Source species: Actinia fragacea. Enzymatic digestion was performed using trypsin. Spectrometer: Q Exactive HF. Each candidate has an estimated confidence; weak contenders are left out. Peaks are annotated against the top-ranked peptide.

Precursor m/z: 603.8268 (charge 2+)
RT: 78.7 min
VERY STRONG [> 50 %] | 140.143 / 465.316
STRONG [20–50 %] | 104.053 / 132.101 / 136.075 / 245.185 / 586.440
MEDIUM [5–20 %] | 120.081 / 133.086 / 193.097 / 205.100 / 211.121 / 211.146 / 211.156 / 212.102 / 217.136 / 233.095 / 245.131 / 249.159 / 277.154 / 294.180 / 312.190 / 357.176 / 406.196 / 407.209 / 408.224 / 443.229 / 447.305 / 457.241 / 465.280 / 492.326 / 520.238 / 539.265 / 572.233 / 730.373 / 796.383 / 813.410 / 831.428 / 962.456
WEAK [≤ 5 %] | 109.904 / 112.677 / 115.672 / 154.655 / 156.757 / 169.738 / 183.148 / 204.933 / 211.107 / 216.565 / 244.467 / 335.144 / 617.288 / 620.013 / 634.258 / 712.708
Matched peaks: y1 at 132.101, y2 at 245.185, b2 at 277.154, b3 at 406.196, b4 at 520.238, b5 at 617.288, b6 at 730.373, b7 at 831.428, b8 at 962.456, b7-H2O at 813.410, a2 at 249.159, internal-PLT-H2O at 294.180, internal-PLT at 312.190, internal-LEN at 357.176, internal-PLTM at 443.229, immonium M at 104.053, immonium Y at 136.075
Peptide call: YLENPLTMLL
Estimated confidence: 99%
Calculated monoisotopic mass: 1205.6366 Da | Bond coverage: 8 of 9 | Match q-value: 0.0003 | Protein match: Acetyltransferase component of pyruvate dehydrogenase complex (LOC116297632, A0A6P8I1U6) | Location: 489-498